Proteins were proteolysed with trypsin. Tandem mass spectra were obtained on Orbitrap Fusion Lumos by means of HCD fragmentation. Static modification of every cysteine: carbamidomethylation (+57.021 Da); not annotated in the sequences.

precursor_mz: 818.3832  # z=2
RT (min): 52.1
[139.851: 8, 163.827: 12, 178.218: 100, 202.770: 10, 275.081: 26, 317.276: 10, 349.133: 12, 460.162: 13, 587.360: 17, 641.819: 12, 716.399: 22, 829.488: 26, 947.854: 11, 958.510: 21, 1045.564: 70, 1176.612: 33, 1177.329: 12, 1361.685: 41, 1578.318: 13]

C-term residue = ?
Arginine (R)

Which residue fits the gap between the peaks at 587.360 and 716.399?
A gap of 129.039 fits glutamate (E), residue mass 129.043.

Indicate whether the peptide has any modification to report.
Yes. Modification(s): a diglycine remnant of ubiquitin on K11.

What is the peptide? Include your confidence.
{"NCGQMSEIEAK[GG]VR": "confident, 99%"}

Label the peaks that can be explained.
275.08 -> b2 | 460.16 -> b4 | 587.36 -> y4 | 716.40 -> y5 | 829.49 -> y6 | 1045.56 -> y8 | 1176.61 -> y9 | 1361.69 -> y11

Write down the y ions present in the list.
y4, y5, y6, y8, y9 and y11.

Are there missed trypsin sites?
No site was missed.

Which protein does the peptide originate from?
Talin-1 (TLN1, Q9Y490), residues 285 to 297.